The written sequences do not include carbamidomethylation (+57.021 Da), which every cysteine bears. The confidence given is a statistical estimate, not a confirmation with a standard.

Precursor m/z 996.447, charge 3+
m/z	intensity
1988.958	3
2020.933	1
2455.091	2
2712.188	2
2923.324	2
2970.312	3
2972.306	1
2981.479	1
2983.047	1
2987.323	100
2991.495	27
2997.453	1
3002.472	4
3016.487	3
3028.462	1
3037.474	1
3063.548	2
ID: FQEQGM(ox)TESVHTWQDHGYLATYTNK, 0.40
Assigned peaks: y17+ 2020.933, y21+ 2455.091, y23+ 2712.188, precursor+ 2987.323

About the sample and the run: The analysed material came from Mus musculus. Conditions of this sample: treatment: proximity-dependent biotinylation of Lima1 interactors; extract: anti-biotin antibody enrichment of biotinylated peptides. Digested with trypsin. The instrument used was timsTOF Pro. Fragment m/z values are singly charged equivalents where a charge could be assigned, and as recorded otherwise.